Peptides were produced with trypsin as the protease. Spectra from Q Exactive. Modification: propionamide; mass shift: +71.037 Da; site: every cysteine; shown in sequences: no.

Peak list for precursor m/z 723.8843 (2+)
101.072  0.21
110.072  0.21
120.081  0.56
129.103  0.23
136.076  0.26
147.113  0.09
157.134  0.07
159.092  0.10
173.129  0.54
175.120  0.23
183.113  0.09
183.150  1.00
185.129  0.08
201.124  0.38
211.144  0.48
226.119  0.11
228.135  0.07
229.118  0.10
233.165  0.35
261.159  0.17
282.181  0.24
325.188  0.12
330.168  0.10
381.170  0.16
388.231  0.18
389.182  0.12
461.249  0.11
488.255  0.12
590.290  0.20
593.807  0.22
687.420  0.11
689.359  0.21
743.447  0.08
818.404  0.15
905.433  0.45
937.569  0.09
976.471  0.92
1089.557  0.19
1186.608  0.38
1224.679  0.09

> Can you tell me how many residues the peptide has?
It contains 13 residues.

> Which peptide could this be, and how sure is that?
FLPIASEVSDVNR (confidence 0.99)

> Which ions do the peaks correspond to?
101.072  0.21 unassigned
110.072  0.21 unassigned
120.081  0.56 immonium F
129.103  0.23 unassigned
136.076  0.26 unassigned
147.113  0.09 unassigned
157.134  0.07 int. IA-CO
159.092  0.10 unassigned
173.129  0.54 unassigned
175.120  0.23 y1
183.113  0.09 unassigned
183.150  1.00 int. LP-CO
185.129  0.08 int. IA
201.124  0.38 int. EV-CO
211.144  0.48 int. LP
226.119  0.11 unassigned
228.135  0.07 unassigned
229.118  0.10 int. EV
233.165  0.35 a2
261.159  0.17 b2
282.181  0.24 int. PIA
325.188  0.12 unassigned
330.168  0.10 unassigned
381.170  0.16 unassigned
388.231  0.18 y3
389.182  0.12 unassigned
461.249  0.11 unassigned
488.255  0.12 unassigned
590.290  0.20 y5
593.807  0.22 y11++
687.420  0.11 unassigned
689.359  0.21 y6
743.447  0.08 unassigned
818.404  0.15 y7
905.433  0.45 y8
937.569  0.09 unassigned
976.471  0.92 y9
1089.557  0.19 y10
1186.608  0.38 y11
1224.679  0.09 unassigned

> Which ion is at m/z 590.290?
For m/z 590.290, the assignment is y5: the last 5 residues (SDVNR), charge 1+.

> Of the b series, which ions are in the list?
b2.